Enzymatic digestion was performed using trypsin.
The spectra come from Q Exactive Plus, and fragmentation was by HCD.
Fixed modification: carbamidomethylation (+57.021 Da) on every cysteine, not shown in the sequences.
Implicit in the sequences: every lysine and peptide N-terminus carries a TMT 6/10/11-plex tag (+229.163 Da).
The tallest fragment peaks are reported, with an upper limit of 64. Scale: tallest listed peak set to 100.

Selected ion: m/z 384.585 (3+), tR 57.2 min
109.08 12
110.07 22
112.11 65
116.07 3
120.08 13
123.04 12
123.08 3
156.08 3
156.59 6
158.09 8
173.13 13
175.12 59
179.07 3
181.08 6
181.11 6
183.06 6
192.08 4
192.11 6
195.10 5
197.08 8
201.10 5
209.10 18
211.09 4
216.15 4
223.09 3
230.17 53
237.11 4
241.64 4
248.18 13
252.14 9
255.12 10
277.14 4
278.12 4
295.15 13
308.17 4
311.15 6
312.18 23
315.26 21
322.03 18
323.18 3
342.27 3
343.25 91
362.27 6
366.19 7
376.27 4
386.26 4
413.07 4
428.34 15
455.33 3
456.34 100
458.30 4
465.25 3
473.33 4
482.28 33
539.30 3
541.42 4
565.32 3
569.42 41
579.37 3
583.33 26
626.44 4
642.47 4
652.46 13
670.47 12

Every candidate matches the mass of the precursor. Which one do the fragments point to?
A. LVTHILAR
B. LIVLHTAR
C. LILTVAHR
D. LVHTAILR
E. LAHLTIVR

C: LILTVAHR.

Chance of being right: 0.99
Peak annotations: 456.34 b(2), 343.25 b(1), 175.12 y(1), 230.17 intact tag, 569.42 b(3), 482.28 y(4), 583.33 y(5), 312.18 y(2), 110.07 Imm-H, 315.26 a(1), 209.10 internal AH, 428.34 a(2), 295.15 y(2)-NH3, 652.46 b(4)-H2O, 670.47 b(4), 158.09 y(1)-NH3, 366.19 y(3)-NH3, 192.11 y(3)(2+), 156.59 y(2)(2+), 181.11 internal AH-CO, 541.42 a(3), 241.64 y(4)(2+), 642.47 a(4), 308.17 internal VAH, 565.32 y(5)-H2O, 465.25 y(4)-NH3